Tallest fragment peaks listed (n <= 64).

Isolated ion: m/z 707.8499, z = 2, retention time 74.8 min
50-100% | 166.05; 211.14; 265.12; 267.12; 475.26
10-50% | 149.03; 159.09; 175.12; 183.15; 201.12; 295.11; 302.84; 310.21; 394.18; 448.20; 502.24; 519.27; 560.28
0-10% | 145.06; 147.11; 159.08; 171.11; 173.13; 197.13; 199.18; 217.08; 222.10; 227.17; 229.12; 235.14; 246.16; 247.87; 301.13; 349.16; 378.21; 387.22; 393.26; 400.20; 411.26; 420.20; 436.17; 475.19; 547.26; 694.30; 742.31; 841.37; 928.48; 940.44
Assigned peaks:
166.05	y1+
265.12	y2+
378.21	y3+
475.26	y4+
295.11	b2+
394.18	b3+
841.37	b7+
940.44	b8+
201.12	y2-CH4SO+
411.26	y4-CH4SO+
267.12	a2+
183.15	int. PL-CO
197.13	int. VP
211.14	int. PL
301.13	int. GGW
310.21	int. VPL
400.20	int. GGWV
448.20	int. FGGW
159.09	imm(W)
Interpretation: MYVFGGWVPLVM(+15.99) (99%)
Modifications: oxidation on M12
Molecular formula: C69H99N13O15S2
Monoisotopic mass: 1413.6825 Da
Precursor mass error: +1.9 ppm
Cleavages seen: 7 of 11
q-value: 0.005
Taxon: Homo sapiens
Cleavage: one end was not made by the enzyme

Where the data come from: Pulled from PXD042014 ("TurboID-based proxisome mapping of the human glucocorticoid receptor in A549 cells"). The sample was prepared from Homo sapiens. Peptides were generated by digestion with trypsin. The measurements used Q Exactive HF as the mass spectrometer and HCD for fragmentation.